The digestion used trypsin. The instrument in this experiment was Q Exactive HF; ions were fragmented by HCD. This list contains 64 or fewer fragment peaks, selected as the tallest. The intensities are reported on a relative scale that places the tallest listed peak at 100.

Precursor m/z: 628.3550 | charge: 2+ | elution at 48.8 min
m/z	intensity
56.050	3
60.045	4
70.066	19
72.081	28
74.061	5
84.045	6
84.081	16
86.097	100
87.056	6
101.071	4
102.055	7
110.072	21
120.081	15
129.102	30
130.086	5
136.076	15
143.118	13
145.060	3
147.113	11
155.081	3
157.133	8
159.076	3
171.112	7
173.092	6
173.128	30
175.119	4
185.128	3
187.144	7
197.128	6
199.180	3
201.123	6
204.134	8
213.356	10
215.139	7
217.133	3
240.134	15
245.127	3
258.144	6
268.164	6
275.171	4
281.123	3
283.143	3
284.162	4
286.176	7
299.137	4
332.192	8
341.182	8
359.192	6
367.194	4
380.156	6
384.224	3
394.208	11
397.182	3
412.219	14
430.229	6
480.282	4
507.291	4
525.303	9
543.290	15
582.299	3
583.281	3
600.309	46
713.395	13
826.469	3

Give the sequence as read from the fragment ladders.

In neutral form, the 2+ precursor at m/z 628.3550 has a mass of 1254.695 Da.

From the C-terminus, the y series, with water plus one proton (19.018) as its origin:
y1 147.113: +128.095 = K
y2 204.134: +57.021 = G
y3 275.171: +71.037 = A
y4 332.192: +57.021 = G
y6 543.290: +211.098 = a gap, perhaps N + P
y7 600.309: +57.019 = G
y8 713.395: +113.086 = L/I
y9 826.469: +113.074 = L/I
Delta mass, final y ion to intact peptide (MH+): 429.23 = unidentified residues

Take a proton (1.007) as the start and read the b series from the N-terminus:
b2 145.060: +144.053 = a gap, perhaps G + S
b3 258.144: +113.084 = L/I
b4 359.192: +101.048 = T
b5 430.229: +71.037 = A

Partial sequence: [144.053 Da]LTALLG[211.098 Da]GAGK. L = Leu or Ile.

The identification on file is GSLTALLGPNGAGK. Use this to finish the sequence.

GS weighs 144.053, for the gap of 144.053.
PN weighs 211.096, for the gap of 211.098.
Whole peptide: calculated 1254.693 Da, measured 1254.695.

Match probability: 99%
Peaks accounted for:
  147.113 y1
  204.134 y2
  275.171 y3
  332.192 y4
  543.290 y6
  600.309 y7
  713.395 y8
  826.469 y9
  145.060 b2
  258.144 b3
  359.192 b4
  430.229 b5
  129.102 y1-H2O
  130.086 y1-NH3
  583.281 y7-NH3
  240.134 b3-H2O
  341.182 b4-H2O
  412.219 b5-H2O
  525.303 b6-H2O
  143.118 LG-CO internal
  155.081 GP internal
  157.133 AL-CO internal
  171.112 LG internal
  173.092 TA internal
  173.128 SL-CO internal
  185.128 AL internal
  187.144 LT-CO internal
  197.128 LT-H2O internal
  201.123 SL internal
  215.139 LT internal
  268.164 LGP internal
  286.176 LTA internal
  397.182 PNGAG internal
  60.045 imm(S)
  70.066 imm(P)
  74.061 imm(T)
  84.081 imm(K-NH3)
  86.097 imm(L/I)
  87.056 imm(N)